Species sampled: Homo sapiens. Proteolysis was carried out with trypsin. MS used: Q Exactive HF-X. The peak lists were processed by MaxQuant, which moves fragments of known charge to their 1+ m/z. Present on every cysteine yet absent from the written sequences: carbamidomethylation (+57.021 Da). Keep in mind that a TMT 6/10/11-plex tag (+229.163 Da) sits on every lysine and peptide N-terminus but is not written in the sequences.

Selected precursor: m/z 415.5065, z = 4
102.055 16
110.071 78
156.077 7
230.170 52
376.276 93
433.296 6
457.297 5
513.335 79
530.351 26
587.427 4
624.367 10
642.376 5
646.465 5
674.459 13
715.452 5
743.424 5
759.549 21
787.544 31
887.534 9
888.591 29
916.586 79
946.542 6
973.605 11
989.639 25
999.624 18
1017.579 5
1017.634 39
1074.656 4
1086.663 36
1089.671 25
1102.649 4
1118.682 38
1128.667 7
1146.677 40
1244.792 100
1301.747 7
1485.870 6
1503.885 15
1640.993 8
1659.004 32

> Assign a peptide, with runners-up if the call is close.
1. KSLETEHK (0.99)

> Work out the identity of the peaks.
y1+: 376.276
y2+: 513.335
y3+: 642.376
y4+: 743.424
b1+: 587.427
b2+: 674.459
b3+: 787.544
b4+: 916.586
b5+: 1017.634
b6+: 1146.677
y3-H2O+: 624.367
b5-H2O+: 999.624
b6-H2O+: 1128.667
a2+: 646.465
a3+: 759.549
a4+: 888.591
a5+: 989.639
a6+: 1118.682
precursor+: 1659.004
imm(E): 102.055
imm(H): 110.071
whole tag: 230.170

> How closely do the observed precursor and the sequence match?
The deviation from the calculated m/z of 415.5066 is -0.2 ppm.

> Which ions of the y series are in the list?
y1, y2, y3 and y4.